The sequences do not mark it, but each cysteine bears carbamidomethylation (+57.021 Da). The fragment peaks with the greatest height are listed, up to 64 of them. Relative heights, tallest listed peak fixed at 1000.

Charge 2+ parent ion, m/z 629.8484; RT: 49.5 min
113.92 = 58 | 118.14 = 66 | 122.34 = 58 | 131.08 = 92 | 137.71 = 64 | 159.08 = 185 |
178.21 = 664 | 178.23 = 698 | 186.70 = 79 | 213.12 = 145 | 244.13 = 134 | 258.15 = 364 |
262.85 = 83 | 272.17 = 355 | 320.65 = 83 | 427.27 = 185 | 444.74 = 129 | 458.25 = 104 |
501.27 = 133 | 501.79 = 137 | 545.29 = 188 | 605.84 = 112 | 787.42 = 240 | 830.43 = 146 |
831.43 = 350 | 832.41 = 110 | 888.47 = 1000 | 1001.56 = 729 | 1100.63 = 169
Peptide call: SAVITK[GG]SWPR
Estimated confidence: very high
Monoisotopic mass: 1257.6830 Da
Error: -0.6 ppm
Explained intensity: 54%
Bond coverage: 7 of 9
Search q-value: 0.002
Protein match: E3 ubiquitin-protein ligase RNF213 (RNF213, Q63HN8)
Location: 1030-1039
Neutral mass: 1257.682 Da
Specificity: one end was not made by the enzyme
Labelled peaks:
131.08,a2
159.08,b2
258.15,b3
272.17,y2
444.74,y6^2+
458.25,y3
501.27,y7^2+
545.29,y4
787.42,y5
888.47,y6
1001.56,y7
1100.63,y8

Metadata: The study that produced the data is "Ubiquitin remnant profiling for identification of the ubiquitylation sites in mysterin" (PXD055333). Biological source: Homo sapiens. Sample conditions: strain: HEK293T; material: cells; genotype: mysterin wild type overexpression; extract: K-ε-GG ubiquitin remnant peptide enrichment. enzyme=trypsin. The instrument in this experiment was Orbitrap Fusion Lumos; ions were fragmented by HCD.